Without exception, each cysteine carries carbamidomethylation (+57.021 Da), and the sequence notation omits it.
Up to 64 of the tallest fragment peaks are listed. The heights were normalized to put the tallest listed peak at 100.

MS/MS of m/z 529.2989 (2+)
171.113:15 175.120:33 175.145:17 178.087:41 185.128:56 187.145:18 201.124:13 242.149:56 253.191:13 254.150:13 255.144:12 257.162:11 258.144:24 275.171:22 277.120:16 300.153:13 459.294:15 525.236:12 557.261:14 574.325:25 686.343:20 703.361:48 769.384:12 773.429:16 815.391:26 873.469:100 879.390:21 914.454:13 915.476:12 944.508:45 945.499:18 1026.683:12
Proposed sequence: LAGLEDALQK (confidence 99%)
Modified residues: none | Monoisotopic mass: 1056.5815 Da | Error: +1.6 ppm | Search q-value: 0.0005 | Observed mass: 1056.583 Da | Residues the ladder does not order: A7-L8, Q9-K10
Explained peaks: y8 (873.469), b2 (185.128), b3 (242.149), y6 (703.361), y9 (944.508), y5 (574.325), y2-17 (258.144), y2 (275.171), y6-17 (686.343), y4 (459.294), int GL (171.113), int GLE (300.153), y2-18 (257.162)

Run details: Organism: Mustela nigripes. Proteins were proteolysed with trypsin.